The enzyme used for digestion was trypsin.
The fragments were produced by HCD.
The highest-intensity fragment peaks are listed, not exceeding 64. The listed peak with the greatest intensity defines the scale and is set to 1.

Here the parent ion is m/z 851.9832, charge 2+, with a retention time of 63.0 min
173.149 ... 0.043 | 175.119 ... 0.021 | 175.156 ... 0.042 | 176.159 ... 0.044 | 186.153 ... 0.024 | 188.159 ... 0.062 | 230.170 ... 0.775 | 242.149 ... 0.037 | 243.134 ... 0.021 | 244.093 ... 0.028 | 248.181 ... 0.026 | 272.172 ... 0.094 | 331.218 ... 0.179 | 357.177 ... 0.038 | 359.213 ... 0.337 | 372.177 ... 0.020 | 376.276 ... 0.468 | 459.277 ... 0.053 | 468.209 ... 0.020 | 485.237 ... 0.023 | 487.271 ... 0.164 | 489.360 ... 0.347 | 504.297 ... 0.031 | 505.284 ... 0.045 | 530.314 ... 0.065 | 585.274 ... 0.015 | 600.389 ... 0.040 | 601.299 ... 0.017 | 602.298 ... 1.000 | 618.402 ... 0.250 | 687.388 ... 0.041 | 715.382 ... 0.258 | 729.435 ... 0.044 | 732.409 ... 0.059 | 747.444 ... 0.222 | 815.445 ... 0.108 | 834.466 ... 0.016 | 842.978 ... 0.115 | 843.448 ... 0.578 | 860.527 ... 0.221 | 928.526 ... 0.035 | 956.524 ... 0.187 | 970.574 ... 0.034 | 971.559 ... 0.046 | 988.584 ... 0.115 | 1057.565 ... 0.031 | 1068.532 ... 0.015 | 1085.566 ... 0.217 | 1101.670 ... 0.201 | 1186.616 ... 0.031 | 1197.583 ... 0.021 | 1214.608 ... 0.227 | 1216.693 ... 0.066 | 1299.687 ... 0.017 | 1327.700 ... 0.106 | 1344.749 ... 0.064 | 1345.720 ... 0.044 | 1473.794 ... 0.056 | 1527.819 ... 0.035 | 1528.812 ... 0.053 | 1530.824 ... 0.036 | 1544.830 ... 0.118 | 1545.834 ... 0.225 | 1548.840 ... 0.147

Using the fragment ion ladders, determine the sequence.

With a charge of 2+, the precursor at m/z 851.9832 amounts to 1701.952 Da as a neutral molecule.

Stepping through the y ions from the C-terminus, beginning from water plus a proton (19.018):
y1 376.276: +357.258 = K(+229.16)
y2 489.360: +113.084 = L/I
y3 618.402: +129.042 = E
y4 747.444: +129.042 = E
y5 860.527: +113.083 = L/I
y6 988.584: +128.057 = Q
y7 1101.670: +113.086 = L/I
y8 1216.693: +115.023 = D
y9 1344.749: +128.056 = Q
What is left from the last y ion to MH+: 358.21 = E with the terminal +229.16

b ions read from the N-terminal end; the starting point is a proton (1.007):
b1 359.213: +358.206 = E with the terminal +229.16
b2 487.271: +128.058 = Q
b3 602.298: +115.027 = D
b4 715.382: +113.084 = L/I
b5 843.448: +128.066 = Q
b6 956.524: +113.076 = L/I
b7 1085.566: +129.042 = E
b8 1214.608: +129.042 = E
b9 1327.700: +113.092 = L/I
Delta (MH+ - H2O - last b): 357.25 = K(+229.16)

The spectrum is assigned to (tmt)-EQDLQLEELK(tmt), calculated mass 1701.955 Da. The masses do not tell L from I, so that choice is not read from the ladders.

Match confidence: very high, 99%
Peak annotations: 376.276 is y1, 489.360 is y2, 618.402 is y3, 747.444 is y4, 860.527 is y5, 988.584 is y6, 1101.670 is y7, 1216.693 is y8, 1344.749 is y9, 359.213 is b1, 487.271 is b2, 602.298 is b3, 715.382 is b4, 843.448 is b5, 956.524 is b6, 1085.566 is b7, 1214.608 is b8, 1327.700 is b9, 600.389 is y3-H2O, 729.435 is y4-H2O, 970.574 is y6-H2O, 971.559 is y6-NH3, 585.274 is b3-NH3, 1068.532 is b7-NH3, 1197.583 is b8-NH3, 331.218 is a1, 459.277 is a2, 687.388 is a4, 815.445 is a5, 928.526 is a6, 1057.565 is a7, 1186.616 is a8, 842.978 is precursor-H2O(2+), 242.149 is internal LQ, 243.134 is internal LE, 244.093 is internal QD, 357.177 is internal QDL, 372.177 is internal LEE, 485.237 is internal QDLQ, 230.170 is whole tag